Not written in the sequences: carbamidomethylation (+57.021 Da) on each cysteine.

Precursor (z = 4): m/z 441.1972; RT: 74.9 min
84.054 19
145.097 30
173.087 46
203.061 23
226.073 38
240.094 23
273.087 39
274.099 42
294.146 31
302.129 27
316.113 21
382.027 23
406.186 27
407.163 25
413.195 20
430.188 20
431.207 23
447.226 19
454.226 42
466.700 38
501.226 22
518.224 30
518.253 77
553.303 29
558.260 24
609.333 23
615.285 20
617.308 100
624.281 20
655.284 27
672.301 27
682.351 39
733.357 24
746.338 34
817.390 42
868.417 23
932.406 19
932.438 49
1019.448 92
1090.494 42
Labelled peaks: 294.146 y2 +M[Oxidation]K; 431.207 y3 +H; 617.308 y5 +VS; 746.338 y6 +E; 817.390 y7 +A; 932.406 y8 +D; 1019.448 y9 +S; 1090.494 y10 +A; 302.129 b3 +TAE; 430.188 b4 +Q; 558.260 b5 +Q; 672.301 b6 +N; 413.195 y3-H2O; 682.351 y6-CH4SO; 868.417 y8-CH4SO; 501.226 y9-H2O(2+); 145.097 a2; 316.113 internal DAE
Matches:
1. TAEQQNASDAEVSHM[Oxidation]K, 99%
Modifications: oxidation on M15
Chemical formula: C69H112N22O30S
Precursor error: -2.2 ppm
Share of listed intensity explained: 47%
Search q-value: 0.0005
Residues the ladder does not order: T1-E3, V12-S13, M15-K16

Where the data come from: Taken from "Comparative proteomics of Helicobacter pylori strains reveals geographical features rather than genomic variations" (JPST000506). Experimental condition: organism: Helicobacter pylori. The protein sample was treated with trypsin for digestion.